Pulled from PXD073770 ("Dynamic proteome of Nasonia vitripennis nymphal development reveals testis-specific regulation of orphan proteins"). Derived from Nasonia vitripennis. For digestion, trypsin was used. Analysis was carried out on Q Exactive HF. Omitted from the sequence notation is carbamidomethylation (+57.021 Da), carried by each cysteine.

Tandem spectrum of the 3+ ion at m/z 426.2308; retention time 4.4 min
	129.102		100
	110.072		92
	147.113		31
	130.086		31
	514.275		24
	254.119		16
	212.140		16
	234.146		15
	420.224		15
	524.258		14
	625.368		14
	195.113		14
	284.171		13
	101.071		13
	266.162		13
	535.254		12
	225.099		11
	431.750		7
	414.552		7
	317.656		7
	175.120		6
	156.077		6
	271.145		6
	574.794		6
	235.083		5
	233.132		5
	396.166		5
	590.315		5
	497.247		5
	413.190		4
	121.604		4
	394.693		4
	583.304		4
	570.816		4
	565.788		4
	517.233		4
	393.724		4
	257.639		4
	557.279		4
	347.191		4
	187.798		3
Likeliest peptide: HSGNKQEIVHK (very high)
Modified residues: none
Formula: C54H89N19O17
Mass error: +1.7 ppm
Intensity explained: 68%
Protein: RRM domain-containing protein (A0A7M7H1Y0)
Position in protein: 526-536
Neutral mass: 1275.671 Da
Fragment annotation:
y1-H2O: 129.102
imm. H: 110.072
y1: 147.113
y1-NH3: 130.086
b5-NH3++: 254.119
precursor-H2O+++: 420.224
b5: 524.258
y5: 625.368
y2: 284.171
imm. Q: 101.071
y2-H2O: 266.162
b2: 225.099
b6-H2O++: 317.656
b4: 396.166
b10++: 565.788
b10-NH3++: 557.279